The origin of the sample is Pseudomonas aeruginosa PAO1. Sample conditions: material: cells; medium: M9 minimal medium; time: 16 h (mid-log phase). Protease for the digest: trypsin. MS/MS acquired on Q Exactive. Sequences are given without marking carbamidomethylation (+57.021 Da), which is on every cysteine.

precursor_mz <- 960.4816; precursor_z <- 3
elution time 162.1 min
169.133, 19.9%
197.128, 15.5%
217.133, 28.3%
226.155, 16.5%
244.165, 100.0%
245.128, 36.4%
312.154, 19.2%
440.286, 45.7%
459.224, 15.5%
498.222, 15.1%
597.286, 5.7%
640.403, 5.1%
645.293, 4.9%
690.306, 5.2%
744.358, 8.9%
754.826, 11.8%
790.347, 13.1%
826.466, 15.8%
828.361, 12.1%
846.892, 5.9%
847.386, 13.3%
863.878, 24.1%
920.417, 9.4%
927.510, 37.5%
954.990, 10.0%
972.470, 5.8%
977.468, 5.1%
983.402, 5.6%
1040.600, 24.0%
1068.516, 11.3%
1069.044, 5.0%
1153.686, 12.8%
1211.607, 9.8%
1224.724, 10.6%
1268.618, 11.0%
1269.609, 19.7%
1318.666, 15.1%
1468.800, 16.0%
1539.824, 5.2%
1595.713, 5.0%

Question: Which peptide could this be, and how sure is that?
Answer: FPVDGEVLDGSSHADEALITGESLPVPK (confidence 99%)

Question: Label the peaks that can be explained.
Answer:
- int(PV-CO), 169.133
- int(PV), 197.128
- a2, 217.133
- y2-H2O, 226.155
- y2, 244.165
- b2, 245.128
- int(PVD), 312.154
- y4, 440.286
- b4, 459.224
- int(PVDGE), 498.222
- int(PVDGEV), 597.286
- y6, 640.403
- b6, 645.293
- b7, 744.358
- b15-H2O++, 754.826
- y8, 826.466
- b16++, 828.361
- b17++, 863.878
- b18++, 920.417
- y9, 927.510
- b9, 972.470
- y10, 1040.600
- y11, 1153.686
- y12, 1224.724
- y25++, 1268.618
- b26++, 1318.666
- y14, 1468.800
- y15, 1539.824

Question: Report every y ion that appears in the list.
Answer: y2, y4, y6, y8, y9, y10, y11, y12, y14, y15 and y25.

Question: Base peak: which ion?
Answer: At m/z 244.165: y2, corresponding to the last 2 residues (PK), charge 1+.